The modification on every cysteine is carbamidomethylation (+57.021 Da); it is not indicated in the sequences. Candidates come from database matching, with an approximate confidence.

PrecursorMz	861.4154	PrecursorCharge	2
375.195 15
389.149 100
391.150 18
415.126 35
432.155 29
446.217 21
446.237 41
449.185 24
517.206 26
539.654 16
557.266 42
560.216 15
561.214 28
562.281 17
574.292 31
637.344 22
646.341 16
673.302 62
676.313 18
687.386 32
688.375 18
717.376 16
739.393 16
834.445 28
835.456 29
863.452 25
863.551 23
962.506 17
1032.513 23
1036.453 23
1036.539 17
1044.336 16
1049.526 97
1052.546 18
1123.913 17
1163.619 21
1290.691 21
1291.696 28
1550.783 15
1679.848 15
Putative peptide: (carb)-QMEQISQFLQAAER
Reliability: very likely
Formula: C72H116N22O25S; Theoretical neutral mass: 1720.8203 Da; Error: -2.3 ppm; Explained intensity: 58%; Backbone bonds with an ion: 10 of 13; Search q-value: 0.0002; Neutral mass: 1720.816 Da
Fragment ions: [(375.20, "y3"), (389.15, "internal MEQ"), (415.13, "b3-NH3"), (432.16, "b3"), (446.24, "y4"), (557.27, "y5-NH3"), (560.22, "b4"), (574.29, "y5"), (673.30, "b5"), (687.39, "y6"), (834.45, "y7"), (962.51, "y8"), (1032.51, "y9-NH3"), (1049.53, "y9"), (1290.69, "y11"), (1291.70, "y11 13C"), (1550.78, "y13")]

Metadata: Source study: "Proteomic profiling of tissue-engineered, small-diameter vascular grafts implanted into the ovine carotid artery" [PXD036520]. This sample is of Ovis aries origin. Protease used: trypsin. The instrument used was timsTOF Pro.